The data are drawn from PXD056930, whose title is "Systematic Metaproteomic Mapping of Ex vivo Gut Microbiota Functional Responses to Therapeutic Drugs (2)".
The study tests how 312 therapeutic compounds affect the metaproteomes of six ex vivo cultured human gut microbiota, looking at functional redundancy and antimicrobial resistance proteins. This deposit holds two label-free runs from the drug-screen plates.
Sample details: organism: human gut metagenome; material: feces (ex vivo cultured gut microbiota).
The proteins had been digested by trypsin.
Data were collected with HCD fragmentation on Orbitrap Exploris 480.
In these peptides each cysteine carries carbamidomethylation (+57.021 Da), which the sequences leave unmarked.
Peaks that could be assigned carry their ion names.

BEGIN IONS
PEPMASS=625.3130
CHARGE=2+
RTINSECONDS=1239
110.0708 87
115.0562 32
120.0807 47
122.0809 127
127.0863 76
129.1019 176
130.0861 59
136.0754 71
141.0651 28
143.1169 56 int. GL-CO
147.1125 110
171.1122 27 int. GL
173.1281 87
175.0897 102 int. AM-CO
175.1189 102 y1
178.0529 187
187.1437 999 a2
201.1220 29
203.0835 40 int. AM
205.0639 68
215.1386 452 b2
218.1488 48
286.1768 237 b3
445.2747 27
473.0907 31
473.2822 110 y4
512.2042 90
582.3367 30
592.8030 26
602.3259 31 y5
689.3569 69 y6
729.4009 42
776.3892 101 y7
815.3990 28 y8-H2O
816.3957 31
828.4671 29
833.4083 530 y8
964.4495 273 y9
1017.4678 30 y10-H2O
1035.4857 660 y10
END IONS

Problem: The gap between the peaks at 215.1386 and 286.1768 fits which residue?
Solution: Here the gap is 71.0382, a match for alanine (A) with its residue mass of 71.0371.

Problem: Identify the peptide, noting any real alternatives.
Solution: TIAMGSSEGLQR
Conf.: 0.99
Likely also present: M(ox)GSEVFHNLAK, charge 2, m/z 624.81; its peaks: y1 147.11, b2 205.06, y2 218.15, y4 445.27, y5 582.34, y6 729.40, y7 828.47